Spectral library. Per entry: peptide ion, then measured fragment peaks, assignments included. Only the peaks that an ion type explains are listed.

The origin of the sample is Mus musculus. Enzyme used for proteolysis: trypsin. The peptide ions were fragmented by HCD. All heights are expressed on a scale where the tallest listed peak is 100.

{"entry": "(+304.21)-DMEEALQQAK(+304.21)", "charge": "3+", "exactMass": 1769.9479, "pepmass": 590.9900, "peaks": [
  {"mz": 157.133, "I": 2, "label": "int. AL-CO"},
  {"mz": 172.108, "I": 2, "label": "int. QA-CO"},
  {"mz": 185.128, "I": 1, "label": "int. AL"},
  {"mz": 200.103, "I": 2, "label": "int. QA"},
  {"mz": 226.163, "I": 4, "label": "y1²⁺"},
  {"mz": 242.150, "I": 10, "label": "int. LQ"},
  {"mz": 257.124, "I": 8, "label": "int. QQ"},
  {"mz": 261.682, "I": 3, "label": "y2²⁺"},
  {"mz": 305.214, "I": 4, "label": "whole tag"},
  {"mz": 317.196, "I": 1, "label": "y3-NH3²⁺"},
  {"mz": 328.161, "I": 1, "label": "int. QQA"},
  {"mz": 370.208, "I": 2, "label": "int. LQQ"},
  {"mz": 389.741, "I": 1, "label": "y4²⁺"},
  {"mz": 451.320, "I": 77, "label": "y1"},
  {"mz": 504.346, "I": 1, "label": "y2-H2O"},
  {"mz": 522.357, "I": 82, "label": "y2"},
  {"mz": 632.406, "I": 6, "label": "y3-H2O"},
  {"mz": 633.389, "I": 16, "label": "y3-NH3"},
  {"mz": 650.416, "I": 45, "label": "y3"},
  {"mz": 760.463, "I": 2, "label": "y4-H2O"},
  {"mz": 761.448, "I": 18, "label": "y4-NH3"},
  {"mz": 778.475, "I": 9, "label": "y4"},
  {"mz": 791.357, "I": 5, "label": "b4-H2O"},
  {"mz": 809.367, "I": 90, "label": "b4"},
  {"mz": 852.409, "I": 16, "label": "a5"},
  {"mz": 862.393, "I": 6, "label": "b5-H2O"},
  {"mz": 880.404, "I": 100, "label": "b5"},
  {"mz": 965.494, "I": 5, "label": "a6"},
  {"mz": 975.477, "I": 1, "label": "b6-H2O"},
  {"mz": 993.488, "I": 11, "label": "b6"},
  {"mz": 1121.550, "I": 1, "label": "b7"},
  {"mz": 1122.550, "I": 2, "label": "b7 13C"}
]}
Match confidence: 0.99

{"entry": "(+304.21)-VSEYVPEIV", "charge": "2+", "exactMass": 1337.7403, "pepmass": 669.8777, "peaks": [
  {"mz": 136.076, "I": 12, "label": "imm(Y)"},
  {"mz": 197.128, "I": 1, "label": "int. VP"},
  {"mz": 199.107, "I": 21, "label": "int. PE-CO"},
  {"mz": 215.139, "I": 2, "label": "int. EI-CO"},
  {"mz": 227.102, "I": 73, "label": "int. PE"},
  {"mz": 231.170, "I": 13, "label": "y2"},
  {"mz": 243.134, "I": 2, "label": "int. EI"},
  {"mz": 305.214, "I": 2, "label": "whole tag"},
  {"mz": 326.171, "I": 2, "label": "int. VPE"},
  {"mz": 340.186, "I": 24, "label": "int. PEI"},
  {"mz": 376.288, "I": 3, "label": "a1"},
  {"mz": 404.282, "I": 12, "label": "b1"},
  {"mz": 439.256, "I": 2, "label": "y4-H2O"},
  {"mz": 457.266, "I": 22, "label": "y4"},
  {"mz": 491.315, "I": 4, "label": "b2"},
  {"mz": 592.362, "I": 2, "label": "a3"},
  {"mz": 602.347, "I": 2, "label": "b3-H2O"},
  {"mz": 620.357, "I": 25, "label": "b3"},
  {"mz": 755.424, "I": 11, "label": "a4"},
  {"mz": 765.410, "I": 1, "label": "b4-H2O"},
  {"mz": 783.420, "I": 82, "label": "b4"},
  {"mz": 854.494, "I": 13, "label": "a5"},
  {"mz": 864.479, "I": 3, "label": "b5-H2O"},
  {"mz": 882.488, "I": 100, "label": "b5"},
  {"mz": 1080.591, "I": 2, "label": "a7"},
  {"mz": 1108.583, "I": 22, "label": "b7"}
]}
Match confidence: 0.99

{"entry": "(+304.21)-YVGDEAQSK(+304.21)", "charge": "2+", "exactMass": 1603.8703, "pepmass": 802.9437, "peaks": [
  {"mz": 136.076, "I": 16, "label": "imm(Y)"},
  {"mz": 305.214, "I": 40, "label": "whole tag"},
  {"mz": 440.283, "I": 24, "label": "a1"},
  {"mz": 451.320, "I": 74, "label": "y1"},
  {"mz": 468.278, "I": 100, "label": "b1"},
  {"mz": 538.353, "I": 62, "label": "y2"},
  {"mz": 567.346, "I": 61, "label": "b2"},
  {"mz": 624.369, "I": 9, "label": "b3"},
  {"mz": 666.408, "I": 37, "label": "y3"},
  {"mz": 737.445, "I": 40, "label": "y4"},
  {"mz": 739.394, "I": 77, "label": "b4"},
  {"mz": 793.935, "I": 45, "label": "parent-H2O²⁺"},
  {"mz": 794.426, "I": 20, "label": "parent-NH3²⁺"},
  {"mz": 840.444, "I": 10, "label": "a5"},
  {"mz": 848.478, "I": 7, "label": "y5-H2O"},
  {"mz": 866.489, "I": 68, "label": "y5"},
  {"mz": 868.436, "I": 53, "label": "b5"},
  {"mz": 939.473, "I": 38, "label": "b6"},
  {"mz": 981.516, "I": 17, "label": "y6"},
  {"mz": 1038.537, "I": 83, "label": "y7"},
  {"mz": 1067.530, "I": 48, "label": "b7"},
  {"mz": 1137.606, "I": 76, "label": "y8"},
  {"mz": 1154.567, "I": 25, "label": "b8"}
]}
Match confidence: 0.99